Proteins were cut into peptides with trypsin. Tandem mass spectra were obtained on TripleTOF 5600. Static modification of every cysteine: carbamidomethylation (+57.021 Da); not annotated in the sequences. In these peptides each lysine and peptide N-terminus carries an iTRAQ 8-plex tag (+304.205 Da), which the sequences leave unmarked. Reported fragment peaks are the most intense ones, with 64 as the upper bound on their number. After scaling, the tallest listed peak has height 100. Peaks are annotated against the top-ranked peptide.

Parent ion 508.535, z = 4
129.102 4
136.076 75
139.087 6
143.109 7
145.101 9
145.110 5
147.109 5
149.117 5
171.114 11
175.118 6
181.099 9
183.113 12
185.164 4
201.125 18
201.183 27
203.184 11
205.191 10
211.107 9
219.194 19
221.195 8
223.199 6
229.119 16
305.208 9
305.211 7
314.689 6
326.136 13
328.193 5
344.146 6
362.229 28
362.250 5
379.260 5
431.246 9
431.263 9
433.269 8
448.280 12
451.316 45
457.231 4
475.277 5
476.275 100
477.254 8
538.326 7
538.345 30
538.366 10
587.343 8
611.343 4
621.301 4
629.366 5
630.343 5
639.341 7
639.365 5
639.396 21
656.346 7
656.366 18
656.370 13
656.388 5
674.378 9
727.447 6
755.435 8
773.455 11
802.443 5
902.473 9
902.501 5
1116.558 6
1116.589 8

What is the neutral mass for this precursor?
Result 2030.111 Da; calc: (m/z − 1.00728) × 4.

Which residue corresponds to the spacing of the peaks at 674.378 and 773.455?
The gap amounts to 99.077; the matching residue is valine (V) at residue mass 99.068.

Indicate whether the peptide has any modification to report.
No.

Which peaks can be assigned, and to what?
451.316 y1 +K | 538.345 y2 +S | 639.396 y3 +T | 362.229 b1 +G | 476.275 b2 +N | 674.378 b4 +PT | 773.455 b5 +V | 902.501 b6 +E | 1116.589 b8 +VD | 656.366 b4-H2O | 755.435 b5-H2O | 448.280 a2 | 211.107 internal VE-H2O | 229.119 internal VE | 326.136 internal EVD-H2O | 344.146 internal EVD | 457.231 internal EVDL | 136.076 Imm-Y | 305.211 intact tag

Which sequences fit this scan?
GNPTVEVDLYTSK
Conf.: very high, 99%